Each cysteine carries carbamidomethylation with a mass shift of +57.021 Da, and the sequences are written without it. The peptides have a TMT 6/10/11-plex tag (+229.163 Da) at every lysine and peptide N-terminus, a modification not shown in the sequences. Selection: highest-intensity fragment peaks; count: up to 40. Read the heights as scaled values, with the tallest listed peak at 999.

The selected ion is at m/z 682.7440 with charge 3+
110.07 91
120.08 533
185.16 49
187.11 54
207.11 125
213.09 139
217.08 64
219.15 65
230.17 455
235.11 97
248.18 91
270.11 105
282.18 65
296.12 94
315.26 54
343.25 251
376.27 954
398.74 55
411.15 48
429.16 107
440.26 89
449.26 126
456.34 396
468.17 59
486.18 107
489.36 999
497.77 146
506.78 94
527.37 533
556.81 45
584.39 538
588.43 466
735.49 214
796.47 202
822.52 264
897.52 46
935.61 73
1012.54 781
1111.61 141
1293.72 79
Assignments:
y1 +K	376.27
y2 +L	489.36
y3 +V	588.43
y4 +F	735.49
y5 +S	822.52
y6 +L	935.61
b1 +L	343.25
b2 +L	456.34
b3 +A	527.37
b4 +G	584.39
b6 +PD	796.47
b7 +T	897.52
b8 +D	1012.54
b9 +V	1111.61
b11-H2O	1293.72
a1	315.26
int(SF-CO)	207.11
int(PD)	213.09
int(DT)	217.08
int(SF)	235.11
int(GPD)	270.11
int(PDTD)	429.16
immonium F	120.08
tag ion	230.17
Leading candidate: LLAGPDTDVLSFVLK (very strong, 99%)
Chemical formula: C90[13C]8H162N18[15N]2O26
Theoretical neutral mass: 2045.2178 Da
Precursor error: -3.7 ppm
Intensity explained: 86%
Backbone bonds with an ion: 13 of 14
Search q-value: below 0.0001
Protein match: Ras association domain-containing protein 5 (Rassf5, Q5EBH1)
Neutral mass: 2045.210 Da

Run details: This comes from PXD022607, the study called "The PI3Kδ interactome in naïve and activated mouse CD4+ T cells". The sample was sourced from Mus musculus. Experimental condition: material: CD4+ T cell blasts; extract: streptavidin affinity purification; mixed: p110δ-AviTag vs control pull-down, unstimulated vs TCR-stimulated. Protein digestion was performed with trypsin. Precursors were fragmented using HCD; instrument: Q Exactive Plus.